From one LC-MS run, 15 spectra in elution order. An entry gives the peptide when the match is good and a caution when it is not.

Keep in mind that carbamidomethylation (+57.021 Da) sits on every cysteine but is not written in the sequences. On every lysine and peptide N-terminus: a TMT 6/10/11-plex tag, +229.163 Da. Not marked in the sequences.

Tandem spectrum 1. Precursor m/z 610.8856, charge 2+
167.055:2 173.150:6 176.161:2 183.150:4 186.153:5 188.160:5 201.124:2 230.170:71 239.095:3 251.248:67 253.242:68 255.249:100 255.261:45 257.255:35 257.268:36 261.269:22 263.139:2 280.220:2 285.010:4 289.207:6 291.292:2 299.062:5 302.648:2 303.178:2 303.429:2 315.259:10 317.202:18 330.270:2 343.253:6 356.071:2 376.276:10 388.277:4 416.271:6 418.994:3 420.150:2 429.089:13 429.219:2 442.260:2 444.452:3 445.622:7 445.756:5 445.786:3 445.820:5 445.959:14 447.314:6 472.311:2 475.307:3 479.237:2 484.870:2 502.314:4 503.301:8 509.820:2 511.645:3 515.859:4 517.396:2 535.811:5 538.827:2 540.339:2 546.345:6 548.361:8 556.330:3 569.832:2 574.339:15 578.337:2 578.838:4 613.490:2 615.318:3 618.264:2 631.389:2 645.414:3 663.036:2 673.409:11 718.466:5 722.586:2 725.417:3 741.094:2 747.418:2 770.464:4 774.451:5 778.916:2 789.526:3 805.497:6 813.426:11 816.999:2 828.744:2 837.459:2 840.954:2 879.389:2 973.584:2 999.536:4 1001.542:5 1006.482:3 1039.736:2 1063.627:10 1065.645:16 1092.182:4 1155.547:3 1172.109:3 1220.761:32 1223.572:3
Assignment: no confident match

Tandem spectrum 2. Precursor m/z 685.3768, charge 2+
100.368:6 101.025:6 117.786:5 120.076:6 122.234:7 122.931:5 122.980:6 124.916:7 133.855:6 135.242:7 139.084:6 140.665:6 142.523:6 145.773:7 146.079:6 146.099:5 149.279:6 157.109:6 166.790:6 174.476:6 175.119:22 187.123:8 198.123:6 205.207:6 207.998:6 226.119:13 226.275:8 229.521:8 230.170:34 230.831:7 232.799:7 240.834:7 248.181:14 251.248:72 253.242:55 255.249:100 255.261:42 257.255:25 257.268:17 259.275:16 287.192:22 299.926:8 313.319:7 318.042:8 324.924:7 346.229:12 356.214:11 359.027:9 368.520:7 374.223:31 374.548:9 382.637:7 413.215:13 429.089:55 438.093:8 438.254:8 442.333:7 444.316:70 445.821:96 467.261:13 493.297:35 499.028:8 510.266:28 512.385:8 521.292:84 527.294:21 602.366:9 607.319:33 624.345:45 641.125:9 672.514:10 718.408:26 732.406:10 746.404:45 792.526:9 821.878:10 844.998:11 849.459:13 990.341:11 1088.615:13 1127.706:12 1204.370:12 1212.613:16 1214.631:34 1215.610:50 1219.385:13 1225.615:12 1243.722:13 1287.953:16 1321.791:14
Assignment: GSFPQPPPSAR (highly likely, 85%)
Assigned peaks:
157.109: y(1)-H2O+
175.119: y(1)+
230.170: whole tag
287.192: b(1)+
346.229: a(2)+
356.214: b(2)-H2O+
374.223: b(2)+
413.215: y(4)-NH3+
493.297: a(3)+
510.266: y(5)-NH3+
521.292: b(3)+
527.294: y(5)+
607.319: y(6)-NH3+
624.345: y(6)+
718.408: a(5)+
746.404: b(5)+
849.459: y(8)+

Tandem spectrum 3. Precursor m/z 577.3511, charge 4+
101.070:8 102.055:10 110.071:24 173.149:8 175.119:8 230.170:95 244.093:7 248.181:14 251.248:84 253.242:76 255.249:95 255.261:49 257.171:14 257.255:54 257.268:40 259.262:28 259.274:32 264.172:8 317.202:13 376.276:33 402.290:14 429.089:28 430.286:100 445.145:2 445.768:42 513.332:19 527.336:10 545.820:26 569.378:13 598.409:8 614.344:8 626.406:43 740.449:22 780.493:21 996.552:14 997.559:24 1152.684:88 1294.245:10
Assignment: SLPVNEAQTKPAVHK (almost certain, 99%)
Assigned peaks:
101.070: immonium Q
102.055: immonium E
110.071: immonium H
230.170: whole tag
257.171: y(2)++
317.202: b(1)+
376.276: y(1)+
402.290: a(2)+
430.286: b(2)+
445.768: y(12)++++
513.332: y(2)+
527.336: b(3)+
569.378: y(6)++
598.409: a(4)+
626.406: b(4)+
740.449: b(5)+
780.493: y(5)+

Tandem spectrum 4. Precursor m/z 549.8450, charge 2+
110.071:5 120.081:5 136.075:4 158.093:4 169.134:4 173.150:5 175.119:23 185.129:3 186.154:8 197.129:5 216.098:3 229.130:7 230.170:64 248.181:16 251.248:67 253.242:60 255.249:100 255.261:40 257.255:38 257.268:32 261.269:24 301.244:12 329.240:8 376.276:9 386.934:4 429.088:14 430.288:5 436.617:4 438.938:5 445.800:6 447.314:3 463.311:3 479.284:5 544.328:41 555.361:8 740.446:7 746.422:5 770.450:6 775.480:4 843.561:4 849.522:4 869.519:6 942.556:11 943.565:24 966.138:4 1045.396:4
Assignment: VTNPVLAR (more likely than not, 70%)
Assigned peaks:
158.093: y(1)-NH3+
175.119: y(1)+
229.130: y(2)-NH3+
230.170: whole tag
301.244: a(1)+
329.240: b(1)+
430.288: b(2)+
544.328: b(3)+
555.361: y(5)+
740.446: b(5)+
770.450: y(7)+

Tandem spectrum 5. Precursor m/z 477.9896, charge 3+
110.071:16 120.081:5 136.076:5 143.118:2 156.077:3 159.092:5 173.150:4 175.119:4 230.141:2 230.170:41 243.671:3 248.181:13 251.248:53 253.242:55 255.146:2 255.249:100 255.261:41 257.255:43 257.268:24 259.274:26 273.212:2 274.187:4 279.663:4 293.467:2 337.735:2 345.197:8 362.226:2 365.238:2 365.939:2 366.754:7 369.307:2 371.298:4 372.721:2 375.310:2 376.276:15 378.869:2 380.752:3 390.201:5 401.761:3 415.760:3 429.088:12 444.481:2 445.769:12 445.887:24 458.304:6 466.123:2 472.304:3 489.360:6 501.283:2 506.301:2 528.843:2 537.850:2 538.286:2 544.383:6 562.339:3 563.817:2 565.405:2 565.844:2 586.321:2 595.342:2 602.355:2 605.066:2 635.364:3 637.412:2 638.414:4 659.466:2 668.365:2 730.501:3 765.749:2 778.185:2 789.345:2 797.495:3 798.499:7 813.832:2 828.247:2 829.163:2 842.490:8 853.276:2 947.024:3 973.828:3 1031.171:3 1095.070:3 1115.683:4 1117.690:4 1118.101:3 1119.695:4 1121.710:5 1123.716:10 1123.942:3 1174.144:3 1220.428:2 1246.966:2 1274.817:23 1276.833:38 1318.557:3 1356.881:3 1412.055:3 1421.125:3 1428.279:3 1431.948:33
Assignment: DKAGLLK (highly likely, 90%)
Assigned peaks:
230.170: whole tag
345.197: b(1)+
376.276: y(1)+
415.760: b(4)++
472.304: b(5)++
489.360: y(2)+
528.843: b(6)++
544.383: y(6)++
659.466: y(4)+
730.501: y(5)+
1431.948: precursor+

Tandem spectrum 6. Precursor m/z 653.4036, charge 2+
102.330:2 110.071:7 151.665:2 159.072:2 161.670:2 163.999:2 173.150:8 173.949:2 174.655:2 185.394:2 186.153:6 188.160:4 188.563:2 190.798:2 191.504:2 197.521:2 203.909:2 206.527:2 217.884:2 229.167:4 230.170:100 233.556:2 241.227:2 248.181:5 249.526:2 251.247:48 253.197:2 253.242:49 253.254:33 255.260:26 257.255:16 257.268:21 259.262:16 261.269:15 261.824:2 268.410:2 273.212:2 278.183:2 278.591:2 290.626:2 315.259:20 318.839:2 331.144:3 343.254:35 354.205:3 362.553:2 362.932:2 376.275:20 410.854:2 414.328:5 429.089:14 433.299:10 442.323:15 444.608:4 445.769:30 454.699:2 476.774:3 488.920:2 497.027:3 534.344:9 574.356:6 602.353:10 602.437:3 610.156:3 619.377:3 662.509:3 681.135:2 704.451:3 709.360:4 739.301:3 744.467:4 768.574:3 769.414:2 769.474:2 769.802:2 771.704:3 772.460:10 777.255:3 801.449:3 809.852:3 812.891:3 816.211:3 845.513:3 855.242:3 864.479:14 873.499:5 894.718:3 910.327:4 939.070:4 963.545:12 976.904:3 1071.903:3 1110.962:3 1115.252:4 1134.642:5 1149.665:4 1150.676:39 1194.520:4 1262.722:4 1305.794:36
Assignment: LVCLNTK (less likely, 25%)
Assigned peaks:
230.170: whole tag
315.259: a(1)+
343.254: b(1)+
376.275: y(1)+
414.328: a(2)+
442.323: b(2)+
574.356: a(3)+
602.353: b(3)+
704.451: y(4)+
864.479: y(5)+
963.545: y(6)+
1305.794: precursor+

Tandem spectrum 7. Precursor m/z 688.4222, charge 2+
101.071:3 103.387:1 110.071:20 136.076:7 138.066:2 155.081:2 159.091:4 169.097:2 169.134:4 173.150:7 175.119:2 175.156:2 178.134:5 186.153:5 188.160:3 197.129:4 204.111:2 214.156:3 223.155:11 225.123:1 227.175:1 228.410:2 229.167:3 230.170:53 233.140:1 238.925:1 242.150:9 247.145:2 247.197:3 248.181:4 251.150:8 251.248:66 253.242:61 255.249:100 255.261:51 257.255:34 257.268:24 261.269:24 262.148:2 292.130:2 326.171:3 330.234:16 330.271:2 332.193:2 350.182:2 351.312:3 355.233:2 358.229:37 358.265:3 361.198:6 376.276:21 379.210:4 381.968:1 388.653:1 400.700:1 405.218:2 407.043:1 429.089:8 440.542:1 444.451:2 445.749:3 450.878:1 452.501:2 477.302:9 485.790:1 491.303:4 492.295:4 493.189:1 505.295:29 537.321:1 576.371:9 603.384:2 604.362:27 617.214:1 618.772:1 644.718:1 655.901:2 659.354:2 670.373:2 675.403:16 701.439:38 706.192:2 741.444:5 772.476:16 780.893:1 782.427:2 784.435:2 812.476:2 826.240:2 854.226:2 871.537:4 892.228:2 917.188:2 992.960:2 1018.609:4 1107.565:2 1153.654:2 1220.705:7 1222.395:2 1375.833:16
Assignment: QFVAPVEK (more likely than not, 75%)
Assigned peaks:
101.071: immonium Q
230.170: whole tag
326.171: internal PVE
330.234: a(1)+
358.229: b(1)+
358.265: y(1)-H2O+
376.276: y(1)+
477.302: a(2)+
505.295: b(2)+
576.371: a(3)+
604.362: b(3)+
675.403: b(4)+
701.439: y(4)+
772.476: y(5)+
1018.609: y(7)+
1375.833: precursor+

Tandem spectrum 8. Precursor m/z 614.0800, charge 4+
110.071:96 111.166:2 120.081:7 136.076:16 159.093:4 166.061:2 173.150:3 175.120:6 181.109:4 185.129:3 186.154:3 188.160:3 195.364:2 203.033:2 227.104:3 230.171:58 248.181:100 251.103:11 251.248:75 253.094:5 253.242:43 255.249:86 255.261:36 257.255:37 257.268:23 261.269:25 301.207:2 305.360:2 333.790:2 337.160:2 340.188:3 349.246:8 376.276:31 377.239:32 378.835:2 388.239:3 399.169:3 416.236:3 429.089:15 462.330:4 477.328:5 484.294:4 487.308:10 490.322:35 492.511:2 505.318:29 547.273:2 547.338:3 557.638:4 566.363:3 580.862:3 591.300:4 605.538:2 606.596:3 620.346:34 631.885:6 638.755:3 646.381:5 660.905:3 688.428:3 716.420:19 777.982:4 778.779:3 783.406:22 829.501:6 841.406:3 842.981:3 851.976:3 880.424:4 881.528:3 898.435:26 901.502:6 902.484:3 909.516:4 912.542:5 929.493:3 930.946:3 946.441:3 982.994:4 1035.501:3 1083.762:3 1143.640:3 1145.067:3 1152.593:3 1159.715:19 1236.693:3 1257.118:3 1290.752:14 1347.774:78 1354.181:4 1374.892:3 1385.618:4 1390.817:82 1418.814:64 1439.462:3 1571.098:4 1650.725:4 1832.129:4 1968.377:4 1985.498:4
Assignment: unknown

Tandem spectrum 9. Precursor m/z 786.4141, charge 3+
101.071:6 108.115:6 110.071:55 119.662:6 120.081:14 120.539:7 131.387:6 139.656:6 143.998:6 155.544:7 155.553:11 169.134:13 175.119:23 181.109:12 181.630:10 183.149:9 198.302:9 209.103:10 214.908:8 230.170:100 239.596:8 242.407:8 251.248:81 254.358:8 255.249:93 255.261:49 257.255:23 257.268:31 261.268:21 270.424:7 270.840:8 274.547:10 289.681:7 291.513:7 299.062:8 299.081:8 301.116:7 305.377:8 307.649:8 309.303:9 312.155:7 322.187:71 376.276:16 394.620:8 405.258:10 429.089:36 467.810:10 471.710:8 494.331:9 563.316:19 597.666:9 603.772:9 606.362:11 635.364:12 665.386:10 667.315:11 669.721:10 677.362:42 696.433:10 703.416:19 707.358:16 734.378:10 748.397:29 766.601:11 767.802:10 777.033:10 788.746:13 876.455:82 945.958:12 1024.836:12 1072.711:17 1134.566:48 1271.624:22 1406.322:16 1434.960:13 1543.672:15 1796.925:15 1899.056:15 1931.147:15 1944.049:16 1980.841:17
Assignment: WFNAQPIHAELSPVTDFR (highly likely, 95%)
Assigned peaks:
101.071: immonium Q
110.071: immonium H
120.081: immonium F
175.119: y(1)+
230.170: whole tag
322.187: y(2)+
563.316: b(2)+
677.362: b(3)+
734.378: y(6)+
748.397: b(4)+
876.455: b(5)+
1134.566: y(10)+
1271.624: y(11)+

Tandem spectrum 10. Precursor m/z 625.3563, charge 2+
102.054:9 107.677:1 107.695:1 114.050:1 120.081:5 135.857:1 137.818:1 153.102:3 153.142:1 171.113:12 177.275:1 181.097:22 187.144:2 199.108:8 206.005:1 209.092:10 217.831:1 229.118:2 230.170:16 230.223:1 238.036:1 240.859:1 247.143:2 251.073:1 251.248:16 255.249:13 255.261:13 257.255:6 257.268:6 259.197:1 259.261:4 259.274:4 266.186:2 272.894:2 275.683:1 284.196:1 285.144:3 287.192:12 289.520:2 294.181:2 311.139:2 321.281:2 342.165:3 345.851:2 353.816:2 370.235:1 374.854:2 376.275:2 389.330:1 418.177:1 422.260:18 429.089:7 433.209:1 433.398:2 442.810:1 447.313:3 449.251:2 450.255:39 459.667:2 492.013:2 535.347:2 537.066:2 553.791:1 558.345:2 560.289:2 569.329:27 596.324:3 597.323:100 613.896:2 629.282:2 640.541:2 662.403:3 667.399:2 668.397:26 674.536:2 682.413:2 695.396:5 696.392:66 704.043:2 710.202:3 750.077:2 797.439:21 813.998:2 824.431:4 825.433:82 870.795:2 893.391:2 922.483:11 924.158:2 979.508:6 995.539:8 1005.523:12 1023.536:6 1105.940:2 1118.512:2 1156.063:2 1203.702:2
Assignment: no confident match

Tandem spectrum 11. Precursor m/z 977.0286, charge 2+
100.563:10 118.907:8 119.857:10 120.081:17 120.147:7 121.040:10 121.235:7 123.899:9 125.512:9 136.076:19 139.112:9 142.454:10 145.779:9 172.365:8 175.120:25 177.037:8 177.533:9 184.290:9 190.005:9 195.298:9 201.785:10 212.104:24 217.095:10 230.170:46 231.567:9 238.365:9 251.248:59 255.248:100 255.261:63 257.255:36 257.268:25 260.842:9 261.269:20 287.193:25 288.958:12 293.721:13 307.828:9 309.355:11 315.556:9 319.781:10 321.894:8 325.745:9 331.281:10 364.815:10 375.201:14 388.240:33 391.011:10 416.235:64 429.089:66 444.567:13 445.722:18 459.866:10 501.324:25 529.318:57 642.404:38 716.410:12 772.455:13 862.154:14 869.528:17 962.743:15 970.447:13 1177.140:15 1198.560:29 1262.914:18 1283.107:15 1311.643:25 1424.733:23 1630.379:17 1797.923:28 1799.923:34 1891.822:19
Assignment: GEILIGGPNVTMGYFR (highly likely, 90%)
Assigned peaks:
120.081: immonium F
136.076: immonium Y
175.120: y(1)+
212.104: internal GGP
230.170: whole tag
287.193: b(1)+
388.240: a(2)+
416.235: b(2)+
501.324: a(3)+
529.318: b(3)+
642.404: b(4)+
869.528: b(7)+
970.447: y(8)-NH3+
1198.560: y(11)+
1311.643: y(12)+
1424.733: y(13)+

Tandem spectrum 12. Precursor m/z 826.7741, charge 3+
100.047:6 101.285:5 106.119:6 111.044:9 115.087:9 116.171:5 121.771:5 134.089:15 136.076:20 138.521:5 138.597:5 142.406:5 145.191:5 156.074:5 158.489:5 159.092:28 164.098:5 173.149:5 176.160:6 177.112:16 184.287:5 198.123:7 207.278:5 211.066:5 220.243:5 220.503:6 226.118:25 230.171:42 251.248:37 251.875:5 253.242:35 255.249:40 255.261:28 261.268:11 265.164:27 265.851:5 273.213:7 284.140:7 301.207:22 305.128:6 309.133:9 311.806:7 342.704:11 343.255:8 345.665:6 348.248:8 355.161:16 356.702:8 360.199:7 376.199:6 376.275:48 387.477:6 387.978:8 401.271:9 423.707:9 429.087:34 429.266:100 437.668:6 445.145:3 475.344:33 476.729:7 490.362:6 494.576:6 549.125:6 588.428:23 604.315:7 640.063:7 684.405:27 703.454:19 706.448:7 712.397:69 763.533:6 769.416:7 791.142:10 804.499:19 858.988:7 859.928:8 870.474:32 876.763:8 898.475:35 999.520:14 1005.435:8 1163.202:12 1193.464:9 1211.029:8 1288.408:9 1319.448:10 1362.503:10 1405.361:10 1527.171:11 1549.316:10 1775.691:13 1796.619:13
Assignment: AQPWWTPQETGYTDLVK (almost certain, 99%)
Assigned peaks:
136.076: immonium Y
159.092: immonium W
230.171: whole tag
273.213: a(1)+
301.207: b(1)+
355.161: internal PQE
376.275: y(1)+
401.271: a(2)+
429.266: b(2)+
475.344: y(2)+
588.428: y(3)+
684.405: a(4)+
703.454: y(4)+
712.397: b(4)+
804.499: y(5)+
898.475: b(5)+
999.520: b(6)+

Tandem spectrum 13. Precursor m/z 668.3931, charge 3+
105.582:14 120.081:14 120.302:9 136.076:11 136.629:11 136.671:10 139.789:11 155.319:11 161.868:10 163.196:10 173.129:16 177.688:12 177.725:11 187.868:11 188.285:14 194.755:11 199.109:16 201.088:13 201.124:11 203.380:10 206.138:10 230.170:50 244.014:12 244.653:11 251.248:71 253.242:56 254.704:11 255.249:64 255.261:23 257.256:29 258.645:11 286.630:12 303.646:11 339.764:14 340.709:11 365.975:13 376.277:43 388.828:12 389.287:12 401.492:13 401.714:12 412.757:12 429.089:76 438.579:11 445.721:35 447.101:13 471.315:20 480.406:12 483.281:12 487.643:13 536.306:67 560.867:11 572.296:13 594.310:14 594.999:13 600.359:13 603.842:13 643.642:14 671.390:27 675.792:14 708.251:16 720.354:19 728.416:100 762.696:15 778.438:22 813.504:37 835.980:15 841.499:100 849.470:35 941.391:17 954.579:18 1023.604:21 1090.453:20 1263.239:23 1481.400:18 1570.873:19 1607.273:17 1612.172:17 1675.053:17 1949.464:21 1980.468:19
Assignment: LQEAGLISIAELCK (almost certain, 99%)
Assigned peaks:
230.170: whole tag
376.277: y(1)+
471.315: b(2)+
536.306: y(2)+
600.359: b(3)+
671.390: b(4)+
728.416: b(5)+
778.438: y(4)+
813.504: a(6)+
841.499: b(6)+
849.470: y(5)+
954.579: b(7)+
1023.604: b(8)-H2O+

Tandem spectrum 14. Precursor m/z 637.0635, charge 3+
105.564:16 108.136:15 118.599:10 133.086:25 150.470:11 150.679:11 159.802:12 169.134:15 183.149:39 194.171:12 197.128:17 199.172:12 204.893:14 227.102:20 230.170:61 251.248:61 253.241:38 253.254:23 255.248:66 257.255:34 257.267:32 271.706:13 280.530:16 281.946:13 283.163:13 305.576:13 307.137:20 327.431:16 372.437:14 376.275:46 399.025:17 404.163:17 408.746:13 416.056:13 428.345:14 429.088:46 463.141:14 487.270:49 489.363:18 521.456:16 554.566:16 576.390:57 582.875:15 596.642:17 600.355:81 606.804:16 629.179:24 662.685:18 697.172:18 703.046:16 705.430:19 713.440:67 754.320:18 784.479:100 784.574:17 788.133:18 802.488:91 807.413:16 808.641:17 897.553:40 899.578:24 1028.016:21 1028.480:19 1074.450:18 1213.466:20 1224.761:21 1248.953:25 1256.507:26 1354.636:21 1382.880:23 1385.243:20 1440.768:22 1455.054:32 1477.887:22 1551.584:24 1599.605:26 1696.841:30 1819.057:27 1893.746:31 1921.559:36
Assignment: EQILALPLPESLK (almost certain, 99%)
Assigned peaks:
230.170: whole tag
376.275: y(1)+
487.270: b(2)+
489.363: y(2)+
576.390: y(3)+
600.355: b(3)+
705.430: y(4)+
713.440: b(4)+
784.479: b(5)+
802.488: y(5)+
897.553: b(6)+

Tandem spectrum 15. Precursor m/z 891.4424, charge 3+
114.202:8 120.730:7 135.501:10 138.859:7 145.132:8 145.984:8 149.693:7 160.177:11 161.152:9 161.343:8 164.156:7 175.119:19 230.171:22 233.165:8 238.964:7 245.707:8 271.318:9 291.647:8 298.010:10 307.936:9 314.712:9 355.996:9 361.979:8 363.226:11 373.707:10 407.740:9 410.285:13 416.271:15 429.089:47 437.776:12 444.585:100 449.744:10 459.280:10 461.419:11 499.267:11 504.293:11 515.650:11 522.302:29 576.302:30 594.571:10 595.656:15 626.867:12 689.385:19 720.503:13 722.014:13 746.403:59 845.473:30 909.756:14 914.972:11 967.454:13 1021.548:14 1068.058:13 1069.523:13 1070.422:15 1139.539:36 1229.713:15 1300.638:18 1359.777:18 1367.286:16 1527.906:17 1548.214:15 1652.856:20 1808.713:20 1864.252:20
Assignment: VSCLGVTNDGMAVATGSWDSFLR (highly likely, 90%)
Assigned peaks:
175.119: y(1)+
230.171: whole tag
416.271: b(2)+
504.293: y(4)-H2O+
522.302: y(4)+
576.302: b(3)+
689.385: b(4)+
746.403: b(5)+
845.473: b(6)+
967.454: y(8)+
1139.539: y(10)+

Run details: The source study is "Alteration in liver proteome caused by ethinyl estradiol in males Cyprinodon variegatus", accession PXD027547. The specimen is from Cyprinodon variegatus. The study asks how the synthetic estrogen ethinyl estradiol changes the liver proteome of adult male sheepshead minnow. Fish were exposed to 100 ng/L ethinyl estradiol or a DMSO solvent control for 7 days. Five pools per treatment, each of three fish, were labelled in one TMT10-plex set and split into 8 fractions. Proteins were digested with trypsin. The peptides were measured on LTQ Orbitrap Elite.